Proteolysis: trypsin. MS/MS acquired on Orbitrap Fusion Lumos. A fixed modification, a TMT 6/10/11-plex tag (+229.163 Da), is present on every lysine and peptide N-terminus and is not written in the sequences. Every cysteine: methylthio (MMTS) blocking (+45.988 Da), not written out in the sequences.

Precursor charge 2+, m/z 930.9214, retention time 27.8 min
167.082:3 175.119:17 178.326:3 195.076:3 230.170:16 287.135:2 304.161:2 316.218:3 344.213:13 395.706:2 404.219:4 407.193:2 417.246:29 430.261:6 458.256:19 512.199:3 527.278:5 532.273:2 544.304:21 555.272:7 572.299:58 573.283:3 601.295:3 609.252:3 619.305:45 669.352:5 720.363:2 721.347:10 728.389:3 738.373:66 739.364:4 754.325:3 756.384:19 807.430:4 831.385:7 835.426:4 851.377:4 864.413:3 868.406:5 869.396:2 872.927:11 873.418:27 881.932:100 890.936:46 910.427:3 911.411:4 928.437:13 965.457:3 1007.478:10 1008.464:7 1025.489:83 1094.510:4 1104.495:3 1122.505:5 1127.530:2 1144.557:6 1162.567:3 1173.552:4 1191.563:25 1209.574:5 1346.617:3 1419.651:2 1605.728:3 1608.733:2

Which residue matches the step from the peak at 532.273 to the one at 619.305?
Gap of 87.032 observed, consistent with residue mass 87.032 for serine (S).

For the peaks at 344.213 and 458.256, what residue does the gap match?
Subtraction gives 114.043, which matches the residue mass of asparagine (N) (114.043).

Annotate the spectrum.
175.119: y1 +R, 304.161: y2 +E, 417.246: y3 +L, 532.273: y4 +D, 619.305: y5 +S, 831.385: y7 +PD, 928.437: y8 +P, 1025.489: y9 +P, 344.213: b1 +N, 458.256: b2 +N, 572.299: b3 +N, 669.352: b4 +P, 287.135: y2-NH3, 601.295: y5-H2O, 407.193: y7-H2O++, 910.427: y8-H2O, 911.411: y8-NH3, 1007.478: y9-H2O, 1008.464: y9-NH3, 1094.510: y10-H3PO4, 1191.563: y11-H3PO4, 1419.651: y13-H3PO4, 555.272: b3-NH3, 738.373: b5-H3PO4, 835.426: b6-H3PO4, 1144.557: b9-H3PO4, 1346.617: b11-H3PO4, 316.218: a1, 430.261: a2, 544.304: a3, 881.932: parent-H3PO4++, 512.199: int PPDSD, 609.252: int PPPDSD, 230.170: whole tag

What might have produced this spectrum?
#1 NNNPS[+79.9663]PPPDSDLER (prob. 99%)